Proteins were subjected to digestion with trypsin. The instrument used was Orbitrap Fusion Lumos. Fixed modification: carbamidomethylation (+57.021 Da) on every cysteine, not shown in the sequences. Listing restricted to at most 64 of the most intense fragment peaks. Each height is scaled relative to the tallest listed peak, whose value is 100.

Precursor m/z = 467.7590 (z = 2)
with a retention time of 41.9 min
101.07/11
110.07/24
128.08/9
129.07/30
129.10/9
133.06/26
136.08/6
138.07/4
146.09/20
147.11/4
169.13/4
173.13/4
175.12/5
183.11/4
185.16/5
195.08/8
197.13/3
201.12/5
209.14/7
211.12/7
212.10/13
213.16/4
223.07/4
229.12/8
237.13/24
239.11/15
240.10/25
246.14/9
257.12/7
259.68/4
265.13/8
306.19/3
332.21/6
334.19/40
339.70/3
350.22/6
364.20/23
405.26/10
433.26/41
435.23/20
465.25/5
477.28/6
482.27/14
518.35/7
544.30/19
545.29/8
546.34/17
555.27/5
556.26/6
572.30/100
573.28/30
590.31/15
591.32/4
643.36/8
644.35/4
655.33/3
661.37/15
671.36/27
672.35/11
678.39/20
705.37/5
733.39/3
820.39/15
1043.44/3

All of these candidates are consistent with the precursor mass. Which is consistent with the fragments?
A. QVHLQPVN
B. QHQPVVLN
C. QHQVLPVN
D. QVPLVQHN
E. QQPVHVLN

Choose E, QQPVHVLN. A count of matched b and y ions gives 1 for A, 3 for B, 1 for C, 1 for D and 7 for E.

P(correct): 0.98
Assigned peaks: 133.06 y1, 246.14 y2, 482.27 y4, 678.39 y6, 339.70 y6 2+, 257.12 b2, 590.31 b5, 229.12 y2-NH3, 465.25 y4-NH3, 661.37 y6-NH3, 239.11 b2-H2O, 240.10 b2-NH3, 435.23 b4-H2O, 572.30 b5-H2O, 671.36 b6-H2O, 672.35 b6-NH3, 169.13 int(PV-CO), 185.16 int(VL-CO), 197.13 int(PV), 209.14 int(VH-CO), 213.16 int(VL), 237.13 int(VH), 334.19 int(PVH), 350.22 int(HVL), 433.26 int(PVHV), 546.34 int(PVHVL), 110.07 imm H